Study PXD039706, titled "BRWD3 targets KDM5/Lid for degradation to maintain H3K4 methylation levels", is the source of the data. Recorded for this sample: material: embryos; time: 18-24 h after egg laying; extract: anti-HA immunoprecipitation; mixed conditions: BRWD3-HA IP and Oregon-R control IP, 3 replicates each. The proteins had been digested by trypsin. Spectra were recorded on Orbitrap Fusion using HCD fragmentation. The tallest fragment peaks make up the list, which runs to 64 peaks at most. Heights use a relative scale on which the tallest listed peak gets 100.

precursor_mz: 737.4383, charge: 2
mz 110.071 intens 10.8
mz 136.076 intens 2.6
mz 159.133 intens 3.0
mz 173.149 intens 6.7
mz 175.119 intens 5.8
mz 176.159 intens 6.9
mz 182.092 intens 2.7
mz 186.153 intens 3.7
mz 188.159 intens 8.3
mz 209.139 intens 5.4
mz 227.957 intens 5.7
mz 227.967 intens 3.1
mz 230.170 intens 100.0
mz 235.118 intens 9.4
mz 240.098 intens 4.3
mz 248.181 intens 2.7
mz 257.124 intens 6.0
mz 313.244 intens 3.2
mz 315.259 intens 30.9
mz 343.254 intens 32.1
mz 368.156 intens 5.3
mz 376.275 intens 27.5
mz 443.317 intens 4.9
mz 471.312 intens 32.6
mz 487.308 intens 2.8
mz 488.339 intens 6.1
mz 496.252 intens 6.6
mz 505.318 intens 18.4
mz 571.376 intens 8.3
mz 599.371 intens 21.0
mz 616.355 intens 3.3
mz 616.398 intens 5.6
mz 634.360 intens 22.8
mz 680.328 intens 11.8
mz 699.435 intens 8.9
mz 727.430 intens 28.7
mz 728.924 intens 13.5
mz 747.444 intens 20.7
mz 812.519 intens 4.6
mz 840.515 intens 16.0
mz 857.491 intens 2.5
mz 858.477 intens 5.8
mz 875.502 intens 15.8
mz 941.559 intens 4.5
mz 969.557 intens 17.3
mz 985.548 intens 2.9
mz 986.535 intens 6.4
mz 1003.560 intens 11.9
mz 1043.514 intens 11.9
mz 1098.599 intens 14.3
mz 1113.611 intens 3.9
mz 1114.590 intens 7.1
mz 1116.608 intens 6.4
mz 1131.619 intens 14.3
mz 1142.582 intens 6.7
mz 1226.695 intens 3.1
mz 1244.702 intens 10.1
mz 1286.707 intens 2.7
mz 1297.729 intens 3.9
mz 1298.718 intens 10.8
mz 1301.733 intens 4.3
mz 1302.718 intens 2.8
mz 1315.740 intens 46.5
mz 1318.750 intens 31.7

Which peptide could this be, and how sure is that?
[TMT6plex]-LQQQLEQ[Deamidated]K[TMT6plex] [0.99]

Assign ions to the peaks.
m/z 230.170: cleaved tag
m/z 471.312: b2
m/z 343.254: b1
m/z 315.259: a1
m/z 727.430: b4
m/z 376.275: y1
m/z 634.360: y3
m/z 599.371: b3
m/z 747.444: y4
m/z 505.318: y2
m/z 969.557: b6
m/z 840.515: b5
m/z 875.502: y5
m/z 1131.619: y7
m/z 1098.599: b7
m/z 728.924: p-NH3++
m/z 1003.560: y6
m/z 699.435: a4
m/z 571.376: a3
m/z 1114.590: y7-NH3
m/z 986.535: y6-NH3
m/z 257.124: int. QQ
m/z 858.477: y5-NH3
m/z 443.317: a2
m/z 812.519: a5
m/z 941.559: a6
m/z 1113.611: y7-H2O
m/z 616.355: y3-H2O
m/z 985.548: y6-H2O
m/z 487.308: y2-H2O
m/z 857.491: y5-H2O

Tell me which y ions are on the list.
y1, y2, y3, y4, y5, y6 and y7.